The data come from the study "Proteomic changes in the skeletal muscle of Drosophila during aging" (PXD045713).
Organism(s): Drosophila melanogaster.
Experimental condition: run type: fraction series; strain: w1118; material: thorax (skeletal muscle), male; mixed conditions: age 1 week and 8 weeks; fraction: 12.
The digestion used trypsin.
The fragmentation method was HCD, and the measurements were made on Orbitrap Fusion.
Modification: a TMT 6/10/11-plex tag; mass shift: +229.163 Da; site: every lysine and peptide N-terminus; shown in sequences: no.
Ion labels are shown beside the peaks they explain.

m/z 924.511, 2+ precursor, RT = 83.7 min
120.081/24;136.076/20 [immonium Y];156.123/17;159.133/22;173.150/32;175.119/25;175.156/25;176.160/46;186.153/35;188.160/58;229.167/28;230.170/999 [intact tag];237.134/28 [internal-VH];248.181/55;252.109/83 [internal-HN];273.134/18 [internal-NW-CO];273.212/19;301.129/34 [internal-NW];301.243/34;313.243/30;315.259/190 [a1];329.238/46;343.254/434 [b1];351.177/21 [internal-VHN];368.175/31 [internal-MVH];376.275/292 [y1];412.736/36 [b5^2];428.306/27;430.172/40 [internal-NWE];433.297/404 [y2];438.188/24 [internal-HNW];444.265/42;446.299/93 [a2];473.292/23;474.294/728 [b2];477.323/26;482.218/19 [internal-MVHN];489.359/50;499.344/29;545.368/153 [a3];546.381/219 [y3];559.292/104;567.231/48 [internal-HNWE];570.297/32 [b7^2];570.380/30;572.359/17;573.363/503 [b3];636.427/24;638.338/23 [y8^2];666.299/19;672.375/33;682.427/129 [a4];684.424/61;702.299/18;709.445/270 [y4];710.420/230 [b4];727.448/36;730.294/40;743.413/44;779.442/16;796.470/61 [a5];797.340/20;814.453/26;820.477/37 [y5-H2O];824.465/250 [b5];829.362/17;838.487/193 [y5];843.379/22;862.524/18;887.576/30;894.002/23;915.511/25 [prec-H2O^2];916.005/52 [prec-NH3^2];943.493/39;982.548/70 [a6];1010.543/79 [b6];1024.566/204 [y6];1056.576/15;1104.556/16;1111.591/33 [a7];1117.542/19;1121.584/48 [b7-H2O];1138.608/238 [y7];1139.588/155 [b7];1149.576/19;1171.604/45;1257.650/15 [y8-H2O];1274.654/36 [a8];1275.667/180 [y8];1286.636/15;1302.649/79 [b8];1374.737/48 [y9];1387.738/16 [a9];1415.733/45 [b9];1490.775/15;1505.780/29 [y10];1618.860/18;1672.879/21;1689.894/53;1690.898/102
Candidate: LMVHNWEYLGK, probability 99%
Mods: only the fixed ones
Chemical formula: C81[13C]8H136N18[15N]2O20S
Monoisotopic mass: 1847.0170 Da
Share of listed intensity explained: 81%
Backbone bonds with an ion: 10 of 10
Residues whose order the peaks leave open: none